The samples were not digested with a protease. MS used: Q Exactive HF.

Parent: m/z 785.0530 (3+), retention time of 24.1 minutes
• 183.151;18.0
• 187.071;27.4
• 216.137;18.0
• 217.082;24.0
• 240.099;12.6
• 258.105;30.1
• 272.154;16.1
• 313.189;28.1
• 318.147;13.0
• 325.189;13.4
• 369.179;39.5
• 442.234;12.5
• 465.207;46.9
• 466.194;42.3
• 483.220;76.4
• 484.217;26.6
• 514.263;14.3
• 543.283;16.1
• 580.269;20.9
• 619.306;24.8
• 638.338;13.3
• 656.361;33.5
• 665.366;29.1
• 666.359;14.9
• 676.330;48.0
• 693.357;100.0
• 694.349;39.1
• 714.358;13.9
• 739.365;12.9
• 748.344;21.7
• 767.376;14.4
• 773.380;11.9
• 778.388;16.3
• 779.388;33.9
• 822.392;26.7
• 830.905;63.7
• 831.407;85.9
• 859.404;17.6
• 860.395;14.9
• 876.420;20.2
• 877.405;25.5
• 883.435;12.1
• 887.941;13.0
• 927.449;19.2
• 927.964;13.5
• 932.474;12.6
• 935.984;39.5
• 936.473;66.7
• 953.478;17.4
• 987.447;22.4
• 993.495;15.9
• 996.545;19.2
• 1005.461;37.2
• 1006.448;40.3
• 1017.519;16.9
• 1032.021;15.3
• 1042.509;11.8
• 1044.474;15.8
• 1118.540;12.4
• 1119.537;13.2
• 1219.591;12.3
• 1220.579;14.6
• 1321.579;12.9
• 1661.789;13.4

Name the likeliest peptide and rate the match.
(pyro)-QEKNPLPSKETIEQEKQAGES 0.99

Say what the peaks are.
  187.071 int. GE
  216.137 int. SK
  217.082 y2-H2O
  240.099 int. EQ-H2O
  258.105 int. EQ
  313.189 int. PSK
  325.189 int. NPL
  369.179 b3
  442.234 int. PSKE
  465.207 b4-H2O
  466.194 b4-NH3
  483.220 b4
  484.217 b4 isotope
  514.263 int. QEKQ
  543.283 int. PSKET
  580.269 b5
  619.306 y6
  656.361 int. PSKETI
  665.366 a6
  666.359 b12-NH3++
  676.330 b6-NH3
  693.357 b6
  694.349 b6 isotope
  739.365 b13++
  748.344 y7
  773.380 b7-NH3
  779.388 parent-NH3+++
  822.392 y15-NH3++
  830.905 y15++
  831.407 y15++ isotope
  859.404 b8-H2O
  860.395 b8-NH3
  876.420 y8
  927.449 y17-NH3++
  927.964 y17-NH3++ isotope
  935.984 y17++
  936.473 y17++ isotope
  987.447 y9-H2O
  1005.461 y9
  1006.448 y9 isotope
  1118.540 y10
  1119.537 y10 isotope
  1219.591 y11
  1220.579 y11 isotope

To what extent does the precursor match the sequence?
The calculated m/z is 785.0554, so the error is -3.1 ppm.